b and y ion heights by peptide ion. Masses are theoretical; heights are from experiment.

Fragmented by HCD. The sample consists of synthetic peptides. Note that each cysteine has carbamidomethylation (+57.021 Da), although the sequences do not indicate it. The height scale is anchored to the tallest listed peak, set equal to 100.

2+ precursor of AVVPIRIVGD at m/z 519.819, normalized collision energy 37
134.045=7 y1
171.113=77 b2
191.066=9 y2
270.181=6 b3
290.135=1 y3
318.713=1 b6^2
385.232=41 y7^2
559.320=9 y5
636.419=6 b6
672.404=12 y6
769.457=100 y7
868.525=13 y8

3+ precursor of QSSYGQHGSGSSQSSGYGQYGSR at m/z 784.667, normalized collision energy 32
175.119=8 y1
216.098=26 b2
262.151=4 y2
303.130=7 b3
305.651=2 y5^2
319.172=24 y3
415.693=2 y7^2
482.236=36 y4
487.720=4 y9^2
495.207=4 b10^2
538.723=2 b11^2
582.239=6 b12^2
595.265=3 y11^2
610.294=14 y5
651.273=3 b6
667.316=100 y6
761.811=2 b16^2
830.379=38 y7
843.343=6 b17^2
845.354=2 b8
851.364=16 y17^2
887.401=85 y8
935.883=3 b19^2
943.904=7 y19^2
974.433=73 y9
989.407=3 b10
1017.415=4 b20^2
1025.436=13 y20^2
1061.465=83 y10
1068.952=15 y21^2
1076.439=5 b11
1112.468=11 y22^2
1163.471=7 b12
1189.523=9 y11
1276.555=7 y12
1363.587=3 y13
1420.609=5 y14
1507.641=4 y15
1564.662=9 y16

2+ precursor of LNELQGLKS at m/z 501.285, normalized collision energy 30
106.050=15 y1
228.134=49 b2
234.145=61 y2
323.200=1 y6^2
347.229=6 y3
357.177=38 b3
404.250=55 y4
470.261=12 b4
532.309=38 y5
598.320=5 b5
645.393=100 y6
655.341=6 b6
768.425=10 b7
774.436=98 y7

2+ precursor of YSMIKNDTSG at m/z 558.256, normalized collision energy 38
163.071=83 y2
251.103=92 b2
264.119=6 y3
312.165=8 b5^2
382.143=22 b3
493.189=12 y5
495.227=7 b4
621.284=100 y6
623.322=5 b5
734.368=40 y7
737.365=9 b6
852.392=13 b7
865.408=23 y8
952.440=23 y9
953.440=9 b8

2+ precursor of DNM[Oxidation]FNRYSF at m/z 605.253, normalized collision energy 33
166.086=100 y1
230.077=58 b2
253.118=63 y2
377.113=47 b3
397.666=13 b6^2
416.182=9 y3
490.718=8 y7^2
522.714=1 b8^2
524.181=1 b4
572.283=24 y4
686.326=55 y5
794.325=16 b6
833.394=66 y6
957.388=7 b7
980.429=15 y7
1044.420=5 b8

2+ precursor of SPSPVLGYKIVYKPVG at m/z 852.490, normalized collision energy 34
175.108=8 y2
185.092=36 b2
272.124=17 b3
272.160=100 y3
369.177=6 b4
400.255=14 y4
468.245=12 b5
562.329=1 y10^2
563.319=10 y5
581.329=9 b6
618.871=3 y11^2
638.351=5 b7
662.387=3 y6
716.932=11 y13^2
760.448=2 y14^2
765.440=2 b14^2
775.471=3 y7
801.414=7 b8
808.974=2 y15^2
903.566=2 y8
929.509=7 b9
1042.593=14 b10
1066.630=2 y9
1123.651=8 y10
1141.662=16 b11
1236.735=4 y11
1304.725=9 b12
1432.820=10 b13
1519.888=2 y14

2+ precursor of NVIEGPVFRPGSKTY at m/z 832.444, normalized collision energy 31
182.081=2 y1
214.119=100 b2
283.129=5 y2
327.203=35 b3
411.224=3 y3
456.245=8 b4
513.267=4 b5
576.314=5 y10^2
604.825=17 y11^2
652.330=11 y6
669.346=11 y12^2
725.888=27 y13^2
741.907=7 b14^2
775.422=2 y14^2
808.431=8 y7
955.500=11 y8
1012.557=6 b9
1054.568=2 y9
1151.621=35 y10
1208.642=64 y11
1337.685=54 y12
1381.759=2 b13
1450.769=24 y13

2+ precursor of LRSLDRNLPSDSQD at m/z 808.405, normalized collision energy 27
270.192=2 b2
484.785=1 b8^2
576.828=1 b10^2
585.336=17 b5
634.341=100 b11^2
648.247=12 y6
677.857=2 b12^2
741.437=1 b6
741.887=12 b13^2
761.331=1 y7
855.480=2 b7
968.564=4 b8
1031.475=13 y9
1346.618=2 y12

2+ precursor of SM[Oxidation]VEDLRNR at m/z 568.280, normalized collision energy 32
175.119=27 y1
235.075=40 b2
279.677=100 y4^2
289.162=13 y2
334.143=7 b3
337.191=27 y5^2
451.246=20 y7^2
558.347=27 y4

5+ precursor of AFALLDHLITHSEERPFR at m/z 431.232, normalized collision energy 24
175.119=2 y1
219.113=19 b2
290.150=2 b3
352.696=9 y5^2
353.177=4 y8^3
386.860=2 y9^3
460.733=8 y7^2
462.249=4 y11^3
507.936=28 y12^3
529.262=8 y8^2
546.278=31 y13^3
578.637=4 b15^3
579.786=14 y9^2
583.973=100 y14^3
621.667=47 y15^3
636.328=13 y10^2
645.346=13 y16^3
692.870=10 y11^2
761.400=4 y12^2
818.913=3 y13^2

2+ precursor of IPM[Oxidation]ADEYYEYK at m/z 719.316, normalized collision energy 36
147.113=51 y1
211.144=9 b2
310.176=100 y2
358.180=2 b3
429.217=2 b4
439.219=22 y3
544.244=2 b5
602.282=29 y4
614.247=6 y9^2
662.774=37 y10^2
673.286=4 b6
765.345=17 y5
836.349=4 b7
894.388=15 y6
1009.415=16 y7
1080.452=39 y8
1227.487=12 y9
1324.540=1 y10

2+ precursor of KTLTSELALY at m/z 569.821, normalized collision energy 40
182.081=100 y1
230.150=3 b2
295.165=28 y2
343.234=5 b3
444.282=5 b4
531.314=3 b5
660.356=41 b6
695.361=2 y6
773.440=35 b7
844.477=39 b8
957.562=3 b9